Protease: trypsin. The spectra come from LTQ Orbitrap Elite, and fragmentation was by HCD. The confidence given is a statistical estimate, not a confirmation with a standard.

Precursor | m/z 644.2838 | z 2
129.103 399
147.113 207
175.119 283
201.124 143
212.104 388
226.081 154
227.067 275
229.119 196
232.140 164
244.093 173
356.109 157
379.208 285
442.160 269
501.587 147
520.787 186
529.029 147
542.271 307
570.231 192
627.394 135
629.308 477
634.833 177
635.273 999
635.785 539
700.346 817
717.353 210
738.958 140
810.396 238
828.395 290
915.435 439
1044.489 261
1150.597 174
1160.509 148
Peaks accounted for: 635.273 [precursor-H2O++]; 700.346 [y(6)]; 629.308 [y(5)]; 915.435 [y(8)]; 542.271 [y(4)]; 828.395 [y(7)]; 379.208 [y(3)]; 175.119 [y(1)]; 227.067 [b(2)-NH3]; 442.160 [b(4)-H2O]; 1044.489 [y(9)]; 810.396 [y(7)-H2O]; 244.093 [b(2)]; 232.140 [y(2)]; 356.109 [b(3)-NH3]; 226.081 [b(2)-H2O]
Best match: QDESQASYFGR, high, 99%
Calculated monoisotopic mass: 1286.5527 Da
Precursor error: +0.2 ppm
Explained intensity: 61%
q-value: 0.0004
Precursor neutral mass: 1286.553 Da
Residues the ladder does not order: Q1-D2